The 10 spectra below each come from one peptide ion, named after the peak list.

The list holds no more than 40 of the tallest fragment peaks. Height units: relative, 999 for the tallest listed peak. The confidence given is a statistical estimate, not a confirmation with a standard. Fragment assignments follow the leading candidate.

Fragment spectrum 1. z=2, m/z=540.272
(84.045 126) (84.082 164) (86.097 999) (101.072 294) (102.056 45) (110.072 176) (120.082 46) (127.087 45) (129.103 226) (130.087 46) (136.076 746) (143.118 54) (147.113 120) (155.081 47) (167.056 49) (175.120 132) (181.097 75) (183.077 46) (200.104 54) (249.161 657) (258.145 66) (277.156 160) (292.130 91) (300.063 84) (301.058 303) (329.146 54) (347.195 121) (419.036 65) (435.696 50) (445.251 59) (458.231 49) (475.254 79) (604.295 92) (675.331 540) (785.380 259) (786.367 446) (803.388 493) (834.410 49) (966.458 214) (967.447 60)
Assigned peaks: 147.113 = y1; 347.195 = y3; 475.254 = y4; 604.295 = y5; 675.331 = y6; 803.388 = y7; 966.458 = y8; 277.156 = b2; 129.103 = y1-H2O; 130.087 = y1-NH3; 258.145 = y2-H2O; 785.380 = y7-H2O; 249.161 = a2; 200.104 = int. QA; 292.130 = int. YQ; 329.146 = int. QAE; 84.045 = E-H2O immonium; 84.082 = K-NH3 immonium; 86.097 = L/I immonium; 101.072 = Q immonium; 102.056 = E immonium; 136.076 = Y immonium
Likeliest peptide: IYQAEQAEK
Est. probability: 99%
Could also be: n/a
Calculated mass: 1078.5295 Da
Intensity explained: 75%

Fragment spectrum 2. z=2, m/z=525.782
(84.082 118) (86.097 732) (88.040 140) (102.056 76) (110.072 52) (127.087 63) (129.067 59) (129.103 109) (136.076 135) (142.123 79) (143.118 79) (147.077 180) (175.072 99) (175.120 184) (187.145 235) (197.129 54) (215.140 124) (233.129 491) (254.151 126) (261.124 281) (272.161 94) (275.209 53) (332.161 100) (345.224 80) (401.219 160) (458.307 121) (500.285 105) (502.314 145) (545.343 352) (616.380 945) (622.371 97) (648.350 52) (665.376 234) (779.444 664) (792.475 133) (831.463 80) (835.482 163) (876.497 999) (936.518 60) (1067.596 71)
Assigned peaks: 175.120 = y1; 345.224 = y3; 458.307 = y4; 545.343 = y5; 616.380 = y6; 779.444 = y7; 876.497 = y8; 175.072 = b2; 147.077 = a2; 233.129 = int. PY-CO; 254.151 = int. ASL-H2O; 261.124 = int. PY; 272.161 = int. ASL; 332.161 = int. PYA; 86.097 = L/I immonium; 136.076 = Y immonium
Likeliest peptide: SSPYASLVAR
Est. probability: 99%
Could also be: n/a
Calculated mass: 1049.5506 Da
Intensity explained: 69%

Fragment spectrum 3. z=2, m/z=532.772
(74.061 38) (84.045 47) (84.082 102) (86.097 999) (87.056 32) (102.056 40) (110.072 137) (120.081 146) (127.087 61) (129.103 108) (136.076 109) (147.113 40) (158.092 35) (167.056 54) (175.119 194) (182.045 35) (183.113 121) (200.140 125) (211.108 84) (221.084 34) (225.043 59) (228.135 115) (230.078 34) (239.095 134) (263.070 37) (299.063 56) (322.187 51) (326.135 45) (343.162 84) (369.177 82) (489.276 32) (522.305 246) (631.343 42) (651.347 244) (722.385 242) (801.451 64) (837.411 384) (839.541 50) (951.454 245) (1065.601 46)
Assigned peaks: 175.119 = y1; 322.187 = y2; 522.305 = y4; 651.347 = y5; 722.385 = y6; 837.411 = y7; 951.454 = y8; 228.135 = b2; 343.162 = b3; 158.092 = y1-NH3; 211.108 = b2-NH3; 326.135 = b3-NH3; 200.140 = a2; 230.078 = int. ND; 84.045 = E-H2O immonium; 86.097 = L/I immonium; 87.056 = N immonium; 102.056 = E immonium; 120.081 = F immonium
Likeliest peptide: LNDAESLFR
Est. probability: 99%
Could also be: n/a
Calculated mass: 1063.5298 Da
Intensity explained: 70%

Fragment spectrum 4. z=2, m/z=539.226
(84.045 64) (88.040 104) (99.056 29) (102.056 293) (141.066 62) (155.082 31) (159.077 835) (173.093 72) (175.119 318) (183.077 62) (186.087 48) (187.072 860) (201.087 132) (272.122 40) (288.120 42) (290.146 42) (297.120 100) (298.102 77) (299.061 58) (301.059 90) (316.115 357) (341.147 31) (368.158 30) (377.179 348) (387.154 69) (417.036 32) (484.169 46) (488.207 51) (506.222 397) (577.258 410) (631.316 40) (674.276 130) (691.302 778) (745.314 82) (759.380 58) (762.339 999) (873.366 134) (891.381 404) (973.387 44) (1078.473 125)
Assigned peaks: 175.119 = y1; 290.146 = y2; 377.179 = y3; 506.222 = y4; 577.258 = y5; 691.302 = y6; 762.339 = y7; 891.381 = y8; 187.072 = b2; 316.115 = b3; 387.154 = b4; 488.207 = y4-H2O; 674.276 = y6-NH3; 745.314 = y7-NH3; 873.366 = y8-H2O; 298.102 = b3-H2O; 484.169 = b5-NH3; 88.040 = a1; 159.077 = a2; 288.120 = a3; 173.093 = int. AE-CO; 183.077 = int. AE-H2O; 186.087 = int. AN; 201.087 = int. AE; 272.122 = int. AEA; 84.045 = E-H2O immonium; 102.056 = E immonium
Likeliest peptide: DAEANAESDR
Est. probability: 99%
Could also be: n/a
Calculated mass: 1076.4370 Da
Intensity explained: 91%

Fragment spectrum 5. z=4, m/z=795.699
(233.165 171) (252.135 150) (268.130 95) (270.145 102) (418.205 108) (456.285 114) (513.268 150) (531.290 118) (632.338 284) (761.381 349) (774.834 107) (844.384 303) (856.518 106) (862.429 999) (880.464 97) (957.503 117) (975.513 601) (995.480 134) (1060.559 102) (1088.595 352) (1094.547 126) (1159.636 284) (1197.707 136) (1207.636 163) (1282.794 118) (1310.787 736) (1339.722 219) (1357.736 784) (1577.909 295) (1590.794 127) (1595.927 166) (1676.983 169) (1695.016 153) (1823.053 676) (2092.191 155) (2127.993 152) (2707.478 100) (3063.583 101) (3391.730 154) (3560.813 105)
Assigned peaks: 418.205 = y3; 531.290 = y4; 632.338 = y5; 761.381 = y6; 862.429 = y7; 975.513 = y8; 1088.595 = y9; 1159.636 = y10; 1357.736 = y12; 456.285 = b4; 1197.707 = b11; 1310.787 = b12; 1595.927 = b15; 1823.053 = b17; 2092.191 = b20; 957.503 = y8-H2O; 1339.722 = y12-H2O; 2707.478 = y25-NH3; 1577.909 = b15-H2O; 1676.983 = b16-H2O; 1282.794 = a12; 252.135 = int. PTA-H2O; 270.145 = int. PTA; 513.268 = int. PTSVQ
Likeliest peptide: KVDIKPFAIQGLPTSVQPTALLTETLNER
Est. probability: 99%
Could also be: n/a
Calculated mass: 3178.7602 Da
Intensity explained: 77%

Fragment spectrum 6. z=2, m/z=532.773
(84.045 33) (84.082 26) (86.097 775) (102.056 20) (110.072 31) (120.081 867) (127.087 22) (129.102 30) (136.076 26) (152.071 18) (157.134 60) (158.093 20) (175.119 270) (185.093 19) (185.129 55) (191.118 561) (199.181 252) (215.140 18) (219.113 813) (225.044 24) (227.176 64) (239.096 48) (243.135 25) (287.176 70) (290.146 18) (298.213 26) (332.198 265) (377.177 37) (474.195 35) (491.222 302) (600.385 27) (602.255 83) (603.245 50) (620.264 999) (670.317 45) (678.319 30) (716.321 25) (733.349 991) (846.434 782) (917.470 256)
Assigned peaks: 175.119 = y1; 290.146 = y2; 377.177 = y3; 491.222 = y4; 620.264 = y5; 733.349 = y6; 846.434 = y7; 917.470 = y8; 219.113 = b2; 332.198 = b3; 158.093 = y1-NH3; 474.195 = y4-NH3; 602.255 = y5-H2O; 716.321 = y6-NH3; 191.118 = a2; 157.134 = int. AL-CO; 185.129 = int. AL; 199.181 = int. LI-CO; 215.140 = int. IE-CO; 227.176 = int. LI; 243.135 = int. IE; 298.213 = int. ALI; 84.045 = E-H2O immonium; 86.097 = L/I immonium; 102.056 = E immonium; 120.081 = F immonium
Likeliest peptide: FALIENSDR
Est. probability: 99%
Could also be: n/a
Calculated mass: 1063.5298 Da
Intensity explained: 94%

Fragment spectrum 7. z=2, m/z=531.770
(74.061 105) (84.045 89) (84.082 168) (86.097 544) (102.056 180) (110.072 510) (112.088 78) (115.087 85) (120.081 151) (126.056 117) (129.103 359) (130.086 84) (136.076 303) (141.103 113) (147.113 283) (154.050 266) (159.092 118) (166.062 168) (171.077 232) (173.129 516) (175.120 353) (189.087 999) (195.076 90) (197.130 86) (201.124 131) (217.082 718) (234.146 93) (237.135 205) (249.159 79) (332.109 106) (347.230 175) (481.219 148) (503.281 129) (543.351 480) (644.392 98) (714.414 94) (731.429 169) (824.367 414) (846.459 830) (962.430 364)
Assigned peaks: 147.113 = y1; 347.230 = y3; 543.351 = y5; 644.392 = y6; 731.429 = y7; 846.459 = y8; 217.082 = b2; 332.109 = b3; 129.103 = y1-H2O; 130.086 = y1-NH3; 189.087 = a2; 74.061 = T immonium; 84.045 = E-H2O immonium; 84.082 = K-NH3 immonium; 102.056 = E immonium
Likeliest peptide: SEDSTPVTVK
Est. probability: 99%
Could also be: n/a
Calculated mass: 1061.5241 Da
Intensity explained: 47%

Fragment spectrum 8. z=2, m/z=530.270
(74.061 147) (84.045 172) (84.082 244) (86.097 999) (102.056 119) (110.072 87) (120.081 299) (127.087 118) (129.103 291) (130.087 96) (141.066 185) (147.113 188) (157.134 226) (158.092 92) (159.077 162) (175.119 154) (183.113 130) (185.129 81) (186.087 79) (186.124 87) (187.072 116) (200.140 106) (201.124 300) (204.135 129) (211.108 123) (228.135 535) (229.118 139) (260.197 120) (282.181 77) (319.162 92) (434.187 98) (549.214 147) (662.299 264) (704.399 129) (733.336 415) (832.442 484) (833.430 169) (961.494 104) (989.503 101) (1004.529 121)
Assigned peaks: 147.113 = y1; 204.135 = y2; 319.162 = y3; 434.187 = y4; 549.214 = y5; 662.299 = y6; 733.336 = y7; 228.135 = b2; 129.103 = y1-H2O; 130.087 = y1-NH3; 186.124 = y2-H2O; 211.108 = b2-NH3; 200.140 = a2; 157.134 = int. AL-CO; 185.129 = int. AL; 201.124 = int. LD-CO; 229.118 = int. LD; 84.082 = K-NH3 immonium; 86.097 = L/I immonium
Likeliest peptide: LNVALDDDGK
Est. probability: 99%
Could also be: n/a
Calculated mass: 1058.5244 Da
Intensity explained: 59%

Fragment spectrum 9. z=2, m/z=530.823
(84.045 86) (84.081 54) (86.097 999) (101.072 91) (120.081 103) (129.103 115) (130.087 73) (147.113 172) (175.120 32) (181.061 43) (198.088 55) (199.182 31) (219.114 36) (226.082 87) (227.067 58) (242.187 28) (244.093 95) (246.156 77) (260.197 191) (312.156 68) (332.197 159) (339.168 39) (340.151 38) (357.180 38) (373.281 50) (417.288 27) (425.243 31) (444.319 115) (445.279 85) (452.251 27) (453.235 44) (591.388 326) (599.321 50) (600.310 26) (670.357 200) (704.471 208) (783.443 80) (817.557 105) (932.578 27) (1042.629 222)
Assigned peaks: 147.113 = y1; 260.197 = y2; 373.281 = y3; 444.319 = y4; 591.388 = y5; 704.471 = y6; 817.557 = y7; 932.578 = y8; 244.093 = b2; 357.180 = b3; 129.103 = y1-H2O; 130.087 = y1-NH3; 242.187 = y2-H2O; 226.082 = b2-H2O; 227.067 = b2-NH3; 339.168 = b3-H2O; 340.151 = b3-NH3; 452.251 = b4-H2O; 453.235 = b4-NH3; 599.321 = b5-H2O; 600.310 = b5-NH3; 670.357 = b6-H2O; 783.443 = b7-H2O; 101.072 = a1; 219.114 = int. FA; 332.197 = int. IFA; 445.279 = int. IIFA; 84.045 = Q-NH3 immonium; 84.081 = K-NH3 immonium; 86.097 = L/I immonium; 120.081 = F immonium
Likeliest peptide: QDIIFAILK
Est. probability: 99%
Could also be: n/a
Calculated mass: 1059.6328 Da
Intensity explained: 87%

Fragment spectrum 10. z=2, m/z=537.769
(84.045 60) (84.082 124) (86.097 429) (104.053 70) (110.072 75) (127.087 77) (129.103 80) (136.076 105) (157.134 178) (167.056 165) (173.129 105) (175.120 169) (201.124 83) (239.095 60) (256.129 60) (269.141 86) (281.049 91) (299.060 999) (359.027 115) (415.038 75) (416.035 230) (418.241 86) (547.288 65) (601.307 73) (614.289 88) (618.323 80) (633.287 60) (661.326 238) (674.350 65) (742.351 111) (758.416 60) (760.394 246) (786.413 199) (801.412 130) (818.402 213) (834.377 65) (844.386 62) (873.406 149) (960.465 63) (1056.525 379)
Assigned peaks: 175.120 = y1; 418.241 = y4; 547.288 = y5; 661.326 = y6; 760.394 = y7; 84.045 = E-H2O immonium
Likeliest peptide: QWVNESGVR
Est. probability: 90%
Could also be: n/a
Calculated mass: 1073.5254 Da
Intensity explained: 15%

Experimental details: The sample originates from Enterobacter cloacae. Protease used: trypsin. The spectra were recorded on Q Exactive Plus. Fragments with a clear isotope pattern were recalculated as singly charged ions.